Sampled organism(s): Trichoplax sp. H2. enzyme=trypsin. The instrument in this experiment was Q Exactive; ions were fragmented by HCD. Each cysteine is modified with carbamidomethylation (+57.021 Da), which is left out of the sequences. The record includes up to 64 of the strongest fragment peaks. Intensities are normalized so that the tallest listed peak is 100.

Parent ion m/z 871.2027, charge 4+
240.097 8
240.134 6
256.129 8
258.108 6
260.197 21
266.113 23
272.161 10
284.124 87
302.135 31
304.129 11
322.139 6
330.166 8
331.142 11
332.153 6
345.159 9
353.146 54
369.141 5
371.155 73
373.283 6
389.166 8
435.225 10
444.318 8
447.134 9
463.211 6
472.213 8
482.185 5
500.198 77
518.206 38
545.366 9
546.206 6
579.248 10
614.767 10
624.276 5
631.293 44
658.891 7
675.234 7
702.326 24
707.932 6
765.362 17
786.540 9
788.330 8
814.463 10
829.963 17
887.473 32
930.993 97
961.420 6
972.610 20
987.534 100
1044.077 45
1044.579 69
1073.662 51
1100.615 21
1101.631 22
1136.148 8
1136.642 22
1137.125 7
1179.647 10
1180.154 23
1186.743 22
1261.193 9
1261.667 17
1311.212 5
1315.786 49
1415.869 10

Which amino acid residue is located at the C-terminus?
K, that is, lysine.

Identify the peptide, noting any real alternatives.
[Acetyl]-ASTSELACVYSALILSDDEVEITADKITALLK (0.99)

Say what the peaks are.
y2 260.197
int(SAL) 272.161
b3-H2O 284.124
b3 302.135
int(YSA-H2O) 304.129
int(YSA) 322.139
int(SEL) 330.166
int(ACV) 331.142
int(LAC) 345.159
b4-H2O 371.155
y3 373.283
b4 389.166
int(YSAL) 435.225
y4 444.318
int(SDDE) 447.134
b5-H2O 500.198
b5 518.206
y5 545.366
b6 631.293
b7 702.326
y13²⁺ 707.932
y7 786.540
y15²⁺ 829.963
y16²⁺ 887.473
y17²⁺ 930.993
b9 961.420
y9 972.610
y18²⁺ 987.534
y19²⁺ 1044.077
y19²⁺ 13C 1044.579
y10 1073.662
y20²⁺ 1100.615
y21²⁺ 1136.148
y22²⁺ 1179.647
y22²⁺ 13C 1180.154
y11 1186.743
y23²⁺ 1261.193
y12 1315.786

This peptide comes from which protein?
Large ribosomal subunit protein P1 (TRIADDRAFT_63121, B3S1Z8, Trichoplax adhaerens), residues 2 to 33.